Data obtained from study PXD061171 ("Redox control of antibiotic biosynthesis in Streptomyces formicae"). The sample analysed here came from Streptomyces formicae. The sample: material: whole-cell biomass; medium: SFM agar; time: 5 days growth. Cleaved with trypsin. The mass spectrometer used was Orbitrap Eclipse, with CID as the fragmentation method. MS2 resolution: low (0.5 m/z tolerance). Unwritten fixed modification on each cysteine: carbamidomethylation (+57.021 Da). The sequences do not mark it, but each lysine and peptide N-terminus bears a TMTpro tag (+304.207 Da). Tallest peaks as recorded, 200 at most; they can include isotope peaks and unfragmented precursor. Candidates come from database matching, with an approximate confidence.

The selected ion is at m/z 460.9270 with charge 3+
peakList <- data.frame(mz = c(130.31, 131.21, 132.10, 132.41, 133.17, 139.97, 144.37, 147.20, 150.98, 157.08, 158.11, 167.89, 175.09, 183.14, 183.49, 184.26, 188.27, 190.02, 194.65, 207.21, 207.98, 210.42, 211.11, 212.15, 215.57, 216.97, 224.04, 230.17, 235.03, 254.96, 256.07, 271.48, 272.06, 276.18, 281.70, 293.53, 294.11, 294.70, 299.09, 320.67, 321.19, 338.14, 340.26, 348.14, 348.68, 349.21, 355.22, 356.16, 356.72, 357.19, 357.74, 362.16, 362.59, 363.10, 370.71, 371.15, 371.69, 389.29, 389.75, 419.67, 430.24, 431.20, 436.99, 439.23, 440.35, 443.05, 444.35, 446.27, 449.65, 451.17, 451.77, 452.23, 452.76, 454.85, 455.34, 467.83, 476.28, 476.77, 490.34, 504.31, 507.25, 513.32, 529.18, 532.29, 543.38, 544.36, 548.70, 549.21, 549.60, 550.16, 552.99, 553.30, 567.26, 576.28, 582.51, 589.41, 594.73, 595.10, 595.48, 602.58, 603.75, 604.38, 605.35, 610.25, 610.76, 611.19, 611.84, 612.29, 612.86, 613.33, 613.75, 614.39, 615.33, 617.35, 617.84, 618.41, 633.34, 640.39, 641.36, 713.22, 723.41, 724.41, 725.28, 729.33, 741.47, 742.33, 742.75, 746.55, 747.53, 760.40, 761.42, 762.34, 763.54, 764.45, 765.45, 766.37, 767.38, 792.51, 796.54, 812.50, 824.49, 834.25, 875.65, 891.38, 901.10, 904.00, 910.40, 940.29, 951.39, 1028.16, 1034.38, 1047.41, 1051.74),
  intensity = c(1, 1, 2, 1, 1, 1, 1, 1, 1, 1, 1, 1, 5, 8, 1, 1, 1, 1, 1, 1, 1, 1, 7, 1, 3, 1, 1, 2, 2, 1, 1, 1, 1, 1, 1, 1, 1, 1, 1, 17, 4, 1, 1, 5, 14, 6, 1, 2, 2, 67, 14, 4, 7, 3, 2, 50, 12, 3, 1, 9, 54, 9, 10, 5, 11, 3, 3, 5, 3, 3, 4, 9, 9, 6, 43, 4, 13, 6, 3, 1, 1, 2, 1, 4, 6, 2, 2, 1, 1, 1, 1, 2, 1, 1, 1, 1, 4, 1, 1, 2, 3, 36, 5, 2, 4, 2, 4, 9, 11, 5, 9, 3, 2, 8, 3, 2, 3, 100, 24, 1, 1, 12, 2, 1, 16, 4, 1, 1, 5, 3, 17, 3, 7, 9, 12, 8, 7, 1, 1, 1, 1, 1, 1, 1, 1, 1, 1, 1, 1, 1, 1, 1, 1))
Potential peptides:
1. GQNHPLPGTR (confidence 99%)
Protein match: Putative export associated protein (KY5_1895c, A0A291Q601) | Position in protein: 8-17 | Taxon: Streptomyces formicae
Annotated peaks: 175.09 y1 +R; 430.24 y4 +PGT; 543.38 y5 +L; 640.39 y6 +P; 320.67 y6^2; 389.29 y7^2 +H; 446.27 y8^2 +N; 362.16 b1 +G; 490.34 b2 +Q; 604.38 b3 +N; 741.47 b4 +H; 371.15 b4^2; 419.67 b5^2 +P; 476.28 b6^2 +L; 553.30 b8^2 +PG; 724.41 b4-17; 455.34 precursor-18^3; 431.20 y4 isotope; 544.36 y5 isotope; 605.35 b3 isotope; 641.36 y6 isotope; 725.28 b4-17 isotope; 742.33 b4 isotope